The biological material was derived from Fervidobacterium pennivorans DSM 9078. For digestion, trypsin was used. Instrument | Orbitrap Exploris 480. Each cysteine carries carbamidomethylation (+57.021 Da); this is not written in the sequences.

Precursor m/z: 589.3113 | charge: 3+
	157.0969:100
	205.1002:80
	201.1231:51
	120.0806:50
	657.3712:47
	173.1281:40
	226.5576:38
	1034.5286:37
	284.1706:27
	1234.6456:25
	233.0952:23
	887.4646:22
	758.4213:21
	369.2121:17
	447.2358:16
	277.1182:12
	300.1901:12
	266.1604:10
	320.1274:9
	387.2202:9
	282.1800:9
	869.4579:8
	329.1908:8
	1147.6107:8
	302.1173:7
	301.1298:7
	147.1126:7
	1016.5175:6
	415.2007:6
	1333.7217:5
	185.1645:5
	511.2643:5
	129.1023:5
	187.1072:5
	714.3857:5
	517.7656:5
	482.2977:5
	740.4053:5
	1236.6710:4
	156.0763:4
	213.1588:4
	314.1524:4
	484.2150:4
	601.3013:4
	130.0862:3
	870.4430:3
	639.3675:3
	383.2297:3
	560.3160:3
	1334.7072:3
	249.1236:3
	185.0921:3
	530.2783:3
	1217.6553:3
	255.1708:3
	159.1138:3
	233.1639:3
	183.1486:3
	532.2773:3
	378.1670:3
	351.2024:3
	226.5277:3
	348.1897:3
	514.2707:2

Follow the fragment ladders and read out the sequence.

The precursor at m/z 589.3113 with charge 3+ has a neutral mass of 1764.912 Da.

y ladder (C-terminus first), start = water + proton (19.018):
y1 147.1126: +128.0948 = K
y2 284.1706: +137.0580 = H
y3 447.2358: +163.0652 = Y
y4 560.3160: +113.0802 = L/I
y5 657.3712: +97.0552 = P
y6 758.4213: +101.0501 = T
y7 887.4646: +129.0433 = E
y8 1034.5286: +147.0640 = F
y9 1147.6107: +113.0821 = L/I
y10 1234.6456: +87.0349 = S
y11 1333.7217: +99.0761 = V
Last y -> MH+ (whole peptide): 432.20 = a gap that this step does not resolve

b fragments, read from the N-terminus, starting with one proton (1.007):
b2 233.0952: +232.0879 = a mass that would fit M + T
b3 320.1274: +87.0322 = S
b5 532.2773: +212.1499 = a mass that would fit L/I + V

The complement of y 1333.7217 lies 113.08 from b 320.1274: L/I

Result: [232.0879 Da]SLVSLFETPLYHK, incomplete where a mass is shown. Each L may be isoleucine.

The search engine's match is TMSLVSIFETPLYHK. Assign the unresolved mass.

- TM: calculated 232.088, observed 232.0879
Peptide mass: 1764.912 Da (calculated).

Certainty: 0.99
Ions assigned: y1 147.1126; y2 284.1706; y3 447.2358; y4 560.3160; y5 657.3712; y5^2 329.1908; y6 758.4213; y7 887.4646; y8 1034.5286; y8^2 517.7656; y9 1147.6107; y10 1234.6456; y11 1333.7217; b2 233.0952; b3 320.1274; b5 532.2773; y1-H2O 129.1023; y1-NH3 130.0862; y2-H2O 266.1604; y6-H2O 740.4053; y7-H2O 869.4579; y7-NH3 870.4430; y8-H2O 1016.5175; b3-H2O 302.1173; b4-H2O 415.2007; b5-H2O 514.2707; b6-H2O 601.3013; b7-H2O 714.3857; a2 205.1002; int. VS-CO 159.1138; int. SL-CO 173.1281; int. LV-CO 185.1645; int. VS 187.1072; int. SL 201.1231; int. LV 213.1588; int. FE-CO 249.1236; int. FE 277.1182; int. SLV-H2O 282.1800; int. SLV 300.1901; int. YH 301.1298; int. SIF 348.1897; int. FET 378.1670; int. SLVS 387.2202; int. PLYH 511.2643; immonium F 120.0806